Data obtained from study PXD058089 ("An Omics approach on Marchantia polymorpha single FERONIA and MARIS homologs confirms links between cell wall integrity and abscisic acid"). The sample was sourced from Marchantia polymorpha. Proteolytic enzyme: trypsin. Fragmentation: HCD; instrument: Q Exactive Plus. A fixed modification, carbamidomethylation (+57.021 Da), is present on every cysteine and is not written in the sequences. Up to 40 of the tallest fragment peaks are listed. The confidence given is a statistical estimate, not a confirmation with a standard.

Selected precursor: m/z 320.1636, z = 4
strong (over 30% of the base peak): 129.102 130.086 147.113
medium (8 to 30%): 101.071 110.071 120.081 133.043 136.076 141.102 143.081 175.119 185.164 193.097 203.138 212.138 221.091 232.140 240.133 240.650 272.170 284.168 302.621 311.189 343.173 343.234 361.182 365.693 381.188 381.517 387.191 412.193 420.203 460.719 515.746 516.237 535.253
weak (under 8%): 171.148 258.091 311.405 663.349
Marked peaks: Imm-Q at 101.071, y1-H2O at 129.102, y1-NH3 at 130.086, Imm-C(cam) at 133.043, y1 at 147.113, b2-H2O at 212.138, y6^2+ at 412.193, y7^2+ at 460.719, y8-H2O^2+ at 515.746, y8-NH3^2+ at 516.237, y4 at 535.253, y5 at 663.349
ID: TKQPCKDCLK
How sure: confident
PTMs: only the fixed ones; Elemental formula: C52H92N16O17S2; Monoisotopic mass: 1276.6268 Da; Intensity explained: 42%; Backbone bonds with an ion: 5 of 9; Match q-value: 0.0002; Taxon: Marchantia polymorpha; Measured neutral mass: 1276.625 Da